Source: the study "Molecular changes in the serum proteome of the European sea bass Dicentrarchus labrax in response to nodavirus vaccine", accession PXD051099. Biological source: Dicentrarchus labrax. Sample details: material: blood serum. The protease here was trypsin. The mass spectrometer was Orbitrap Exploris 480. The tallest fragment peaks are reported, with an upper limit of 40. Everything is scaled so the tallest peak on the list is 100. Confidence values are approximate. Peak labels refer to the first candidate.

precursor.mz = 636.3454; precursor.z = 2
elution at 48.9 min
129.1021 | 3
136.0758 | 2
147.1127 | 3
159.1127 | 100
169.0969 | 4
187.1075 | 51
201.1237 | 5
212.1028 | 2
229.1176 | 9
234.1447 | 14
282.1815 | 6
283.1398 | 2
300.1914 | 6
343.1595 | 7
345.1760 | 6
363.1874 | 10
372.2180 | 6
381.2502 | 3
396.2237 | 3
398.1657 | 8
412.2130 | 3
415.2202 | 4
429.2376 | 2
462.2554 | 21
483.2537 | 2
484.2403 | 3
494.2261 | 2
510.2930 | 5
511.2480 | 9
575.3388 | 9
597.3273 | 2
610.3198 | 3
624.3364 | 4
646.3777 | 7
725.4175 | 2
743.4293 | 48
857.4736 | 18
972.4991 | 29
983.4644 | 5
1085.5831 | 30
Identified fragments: y1-18 129.1021 | y1 147.1127 | a2 159.1127 | b2-18 169.0969 | b2 187.1075 | internal LD-28 201.1237 | internal NP 212.1028 | internal LD 229.1176 | y2 234.1447 | b3-18 282.1815 | internal NPA 283.1398 | b3 300.1914 | internal LDN 343.1595 | y3-18 345.1760 | y3 363.1874 | y7^2 372.2180 | internal PAIV 381.2502 | internal NPAI 396.2237 | internal DNPA 398.1657 | b4 415.2202 | y8^2 429.2376 | y4 462.2554 | internal PAIVE 510.2930 | b5-18 511.2480 | y5 575.3388 | internal PAIVES 597.3273 | y6 646.3777 | y7-18 725.4175 | y7 743.4293 | y8 857.4736 | y9 972.4991 | y10 1085.5831
Interpretation: SVLDNPAIVESK
Conf.: very high, 99%
Other possibilities: none
Modified residues: none
Theoretical neutral mass: 1270.6769 Da
Mass error: -0.5 ppm
Backbone bonds with an ion: 10 of 11
Source protein: Complement component 6, duplicate 2 (LOC127370008, A0A8C4NZE6)
Protein's organism: Dicentrarchus labrax
Residues whose order the peaks leave open: S1-V2